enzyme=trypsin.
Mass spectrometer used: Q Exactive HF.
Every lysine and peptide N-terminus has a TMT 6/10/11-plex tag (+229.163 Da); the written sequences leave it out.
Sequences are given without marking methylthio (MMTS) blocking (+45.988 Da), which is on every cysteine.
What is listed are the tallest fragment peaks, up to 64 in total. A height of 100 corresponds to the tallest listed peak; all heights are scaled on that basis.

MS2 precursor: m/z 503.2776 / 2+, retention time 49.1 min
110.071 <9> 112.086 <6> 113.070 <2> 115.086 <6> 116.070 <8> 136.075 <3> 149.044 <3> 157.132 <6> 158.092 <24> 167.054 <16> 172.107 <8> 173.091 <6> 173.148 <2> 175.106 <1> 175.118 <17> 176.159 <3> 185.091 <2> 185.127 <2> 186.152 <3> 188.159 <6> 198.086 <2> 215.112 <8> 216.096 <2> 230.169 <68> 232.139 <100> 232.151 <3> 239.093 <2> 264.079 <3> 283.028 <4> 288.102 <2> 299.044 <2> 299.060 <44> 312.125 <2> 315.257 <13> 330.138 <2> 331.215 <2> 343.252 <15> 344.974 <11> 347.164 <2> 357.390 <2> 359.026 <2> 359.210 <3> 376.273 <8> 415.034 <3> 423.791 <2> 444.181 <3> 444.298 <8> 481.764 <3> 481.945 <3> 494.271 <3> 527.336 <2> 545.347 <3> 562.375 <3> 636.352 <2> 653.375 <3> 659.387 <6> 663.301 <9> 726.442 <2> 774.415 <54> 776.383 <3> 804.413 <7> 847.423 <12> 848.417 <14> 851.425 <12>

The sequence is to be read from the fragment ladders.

Precursor at m/z 503.2776 and 2+, hence neutral mass 1004.541 Da.

y ions, from the C-terminus, starting at water plus a proton (19.018):
y1 175.118: +156.100 = R
y2 232.139: +57.021 = G
y3 347.164: +115.025 = D
y(n) 663.301: +316.137 = an unresolved gap
Remaining mass between the last y ion and MH+: 342.25 = L/I with the terminal +229.16

b series from the N-terminal end, starting value H+ (1.007):
b1 343.252: +342.245 = L/I with the terminal +229.16
b2 444.298: +101.046 = T
b3 545.347: +101.049 = T
b4 659.387: +114.040 = N
b5 774.415: +115.028 = D
Last b -> MH+ - H2O (whole peptide): 213.12 = perhaps G + R, or N + V (order unknown)

Peptide: ITTNDGR | calculated mass: 1004.545 Da. Telling L from I takes more than these masses.

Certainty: 0.99
Ion assignments:
175.118,y1
232.139,y2
347.164,y3
663.301,y6
343.252,b1
444.298,b2
545.347,b3
659.387,b4
774.415,b5
158.092,y1-NH3
215.112,y2-NH3
330.138,y3-NH3
444.181,y4-NH3
527.336,b3-H2O
315.257,a1
494.271,p-H2O 2+
198.086,int TN-H2O
216.096,int TN
112.086,imm R-NH3
230.169,whole tag